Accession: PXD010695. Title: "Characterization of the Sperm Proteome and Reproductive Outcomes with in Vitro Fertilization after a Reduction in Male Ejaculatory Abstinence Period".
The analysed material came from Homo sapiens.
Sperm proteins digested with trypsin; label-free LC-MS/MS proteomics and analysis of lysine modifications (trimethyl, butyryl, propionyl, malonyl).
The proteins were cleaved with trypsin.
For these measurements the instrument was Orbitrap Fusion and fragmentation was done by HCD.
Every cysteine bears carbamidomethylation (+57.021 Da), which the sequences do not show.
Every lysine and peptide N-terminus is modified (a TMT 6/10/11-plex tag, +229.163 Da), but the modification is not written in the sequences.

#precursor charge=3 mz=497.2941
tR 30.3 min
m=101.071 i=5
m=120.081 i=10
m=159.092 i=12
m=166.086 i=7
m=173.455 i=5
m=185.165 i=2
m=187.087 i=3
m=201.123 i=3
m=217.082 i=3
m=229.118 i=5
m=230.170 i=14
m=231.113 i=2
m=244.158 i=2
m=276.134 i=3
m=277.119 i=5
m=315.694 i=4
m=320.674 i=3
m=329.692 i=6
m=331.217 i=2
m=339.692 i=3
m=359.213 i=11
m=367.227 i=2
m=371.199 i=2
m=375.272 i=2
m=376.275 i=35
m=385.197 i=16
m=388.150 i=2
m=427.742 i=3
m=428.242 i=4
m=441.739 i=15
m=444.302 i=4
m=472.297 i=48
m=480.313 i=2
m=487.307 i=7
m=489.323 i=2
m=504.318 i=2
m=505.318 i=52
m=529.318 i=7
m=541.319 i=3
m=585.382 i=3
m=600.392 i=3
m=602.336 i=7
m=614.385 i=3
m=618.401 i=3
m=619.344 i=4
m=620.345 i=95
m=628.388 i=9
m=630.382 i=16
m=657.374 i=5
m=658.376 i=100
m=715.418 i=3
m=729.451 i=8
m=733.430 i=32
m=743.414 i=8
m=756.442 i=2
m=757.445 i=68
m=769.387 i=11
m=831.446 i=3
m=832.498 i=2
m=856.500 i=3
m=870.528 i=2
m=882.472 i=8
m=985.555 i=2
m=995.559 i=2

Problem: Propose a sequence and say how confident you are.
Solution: ELWVIDEK (99%)

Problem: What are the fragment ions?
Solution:
| m/z | ion |
|---|---|
| 658.376 | b3 |
| 620.345 | y3 |
| 757.445 | b4 |
| 505.318 | y2 |
| 472.297 | b2 |
| 376.275 | y1 |
| 733.430 | y4 |
| 630.382 | a3 |
| 230.170 | cleaved tag |
| 159.092 | W immonium |
| 359.213 | b1 |
| 729.451 | a4 |
| 487.307 | y2-H2O |
| 602.336 | y3-H2O |
| 229.118 | int. ID |
| 444.302 | a2 |
| 201.123 | int. ID-CO |
| 715.418 | y4-H2O |
| 870.528 | b5 |
| 244.158 | y2-H2O++ |
| 832.498 | y5 |
| 331.217 | a1 |
| 985.555 | b6 |

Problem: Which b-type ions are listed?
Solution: b1, b2, b3, b4, b5 and b6.

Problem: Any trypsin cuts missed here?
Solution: Count: 0.

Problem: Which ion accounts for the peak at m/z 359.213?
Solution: The ion b1 accounts for m/z 359.213: the first residue (E), charge 1+.